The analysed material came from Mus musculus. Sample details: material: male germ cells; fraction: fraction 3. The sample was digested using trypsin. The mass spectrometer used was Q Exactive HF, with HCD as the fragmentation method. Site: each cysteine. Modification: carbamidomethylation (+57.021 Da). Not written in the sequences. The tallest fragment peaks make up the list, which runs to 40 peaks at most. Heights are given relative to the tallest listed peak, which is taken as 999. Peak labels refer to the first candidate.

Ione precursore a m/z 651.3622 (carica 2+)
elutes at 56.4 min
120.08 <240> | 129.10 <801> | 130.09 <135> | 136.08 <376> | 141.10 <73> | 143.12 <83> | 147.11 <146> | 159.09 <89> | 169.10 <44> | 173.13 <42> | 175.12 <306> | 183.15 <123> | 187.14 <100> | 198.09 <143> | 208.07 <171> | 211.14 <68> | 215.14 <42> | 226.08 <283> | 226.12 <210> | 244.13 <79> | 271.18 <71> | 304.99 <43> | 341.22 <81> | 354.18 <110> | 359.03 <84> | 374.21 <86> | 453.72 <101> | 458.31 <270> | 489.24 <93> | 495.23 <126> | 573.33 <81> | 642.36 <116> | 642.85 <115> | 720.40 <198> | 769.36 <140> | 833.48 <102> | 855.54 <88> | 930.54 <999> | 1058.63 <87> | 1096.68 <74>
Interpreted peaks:
imm. F: 120.08
y1: 175.12
internal PL-CO: 183.15
internal PL: 211.14
b2-H2O: 226.08
internal DK: 244.13
y2-NH3: 271.18
b3-H2O: 354.18
y4: 458.31
y5: 573.33
p-H2O 2+: 642.36
p-NH3 2+: 642.85
y6: 720.40
y7: 833.48
y8: 930.54
y9: 1058.63
Candidate: QDKPLFDAVIR (prob. 99%)
Error: -3.1 ppm | Backbone bonds with an ion: 7 of 10 | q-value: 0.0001 | Source protein: Protein timeless homolog (Timeless, Q9R1X4) | Position in protein: 74-84 | Order not shown by the fragments: Q1-D2, A8-I10